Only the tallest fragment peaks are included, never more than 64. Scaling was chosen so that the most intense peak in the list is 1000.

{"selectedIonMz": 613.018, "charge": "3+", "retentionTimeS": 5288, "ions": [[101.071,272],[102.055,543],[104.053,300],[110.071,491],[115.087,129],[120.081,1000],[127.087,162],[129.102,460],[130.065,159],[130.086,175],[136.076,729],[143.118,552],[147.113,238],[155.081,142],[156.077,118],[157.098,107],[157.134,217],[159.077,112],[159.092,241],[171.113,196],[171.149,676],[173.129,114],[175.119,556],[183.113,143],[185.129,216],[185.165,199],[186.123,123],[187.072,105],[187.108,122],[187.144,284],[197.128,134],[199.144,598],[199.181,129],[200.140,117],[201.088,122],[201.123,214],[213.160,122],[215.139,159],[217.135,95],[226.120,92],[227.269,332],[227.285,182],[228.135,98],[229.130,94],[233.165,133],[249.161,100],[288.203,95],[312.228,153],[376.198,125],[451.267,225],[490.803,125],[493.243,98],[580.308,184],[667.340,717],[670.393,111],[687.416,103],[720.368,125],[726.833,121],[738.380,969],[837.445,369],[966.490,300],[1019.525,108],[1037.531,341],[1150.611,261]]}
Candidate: unassigned
Precursor neutral mass: 1836.032 Da

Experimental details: Proteolytic enzyme: trypsin. Spectra were acquired by HCD fragmentation.